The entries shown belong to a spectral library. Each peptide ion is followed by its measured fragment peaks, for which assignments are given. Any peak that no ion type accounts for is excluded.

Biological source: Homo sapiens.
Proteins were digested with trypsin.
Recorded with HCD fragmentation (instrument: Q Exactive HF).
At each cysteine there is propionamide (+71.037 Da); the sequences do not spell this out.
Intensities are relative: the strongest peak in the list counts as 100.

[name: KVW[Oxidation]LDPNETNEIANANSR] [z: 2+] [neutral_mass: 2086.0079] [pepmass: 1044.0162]
mass/charge    Intensity      label
175.119        4              y1+
228.169        2              b2+
262.150        2              y2+
288.173        4              internal-W[Oxidation]L-CO
302.150        4              internal-VW[Oxidation]
316.166        6              internal-W[Oxidation]L
376.194        3              y3+
412.234        2              b3-H2O+
430.247        7              b3+
431.192        6              internal-W[Oxidation]LD
447.231        4              y4+
515.334        2              a4+
525.318        2              b4-H2O+
530.260        2              internal-VW[Oxidation]LD
543.330        5              b4+
545.270        2              y10++
561.274        5              y5+
630.359        2              a5+
632.311        11             y6+
640.346        6              b5-H2O+
641.337        3              b5-NH3+
658.356        38             b5+
715.337        6              y13++
745.398        7              y7+
874.437        3              y8+
921.427        13             y16-H2O++
930.426        2              y16++
970.467        1              y9-H2O+
971.446        1              y9-NH3+
988.487        5              y9+
998.496        2              b8+
1035.008       10             p-H2O++
1035.505       18             p-NH3++
1072.493       1              y10-NH3+
1089.531       12             y10+
1200.549       1              y11-H2O+
1218.573       4              y11+
1332.610       4              y12+
1342.617       2              b11+
1411.665       4              y13-H2O+
1412.652       9              y13-NH3+
1429.669       100            y13+
1455.697       2              b12+
1544.698       23             y14+
1640.794       2              b14+
1657.791       10             y15+
1958.926       2              y17+
Estimated confidence: 90%